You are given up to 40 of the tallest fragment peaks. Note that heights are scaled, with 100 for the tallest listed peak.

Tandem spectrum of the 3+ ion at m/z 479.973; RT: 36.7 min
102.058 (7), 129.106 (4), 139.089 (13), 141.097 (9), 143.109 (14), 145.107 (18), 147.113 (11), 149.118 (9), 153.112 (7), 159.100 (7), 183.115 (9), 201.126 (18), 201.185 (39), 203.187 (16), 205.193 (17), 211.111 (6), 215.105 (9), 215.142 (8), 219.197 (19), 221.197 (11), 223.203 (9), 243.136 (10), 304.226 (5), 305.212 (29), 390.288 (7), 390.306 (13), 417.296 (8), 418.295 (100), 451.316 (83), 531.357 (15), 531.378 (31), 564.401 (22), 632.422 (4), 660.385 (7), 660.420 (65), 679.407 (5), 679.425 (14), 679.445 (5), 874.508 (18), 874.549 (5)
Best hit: (itraq8)-ILEVDLK(itraq8)
Estimated probability: 0.98
Modified residues: an iTRAQ 8-plex tag on the N-terminus and an iTRAQ 8-plex tag on K7
Elemental formula: C52[13C]14H116N14[15N]2O18
Theoretical neutral mass: 1436.9064 Da
Explained intensity: 52%
Protein match: RRM domain-containing protein (SRSF4, A0ABI8A253)
Precursor neutral mass: 1436.897 Da
Annotated peaks: 451.32 [y1 +K(itraq8)] | 564.40 [y2 +L] | 679.43 [y3 +D] | 418.30 [b1 +(itraq8)-I] | 531.38 [b2 +L] | 660.42 [b3 +E] | 874.51 [b5 +VD] | 632.42 [a3] | 305.21 [tag ion]

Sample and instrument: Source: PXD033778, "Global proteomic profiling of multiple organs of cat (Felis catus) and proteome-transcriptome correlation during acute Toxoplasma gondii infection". The specimen is from Felis catus. Sample details: time: 7 days post-infection. The protease used was trypsin. The mass spectrometer used for acquisition was TripleTOF 5600.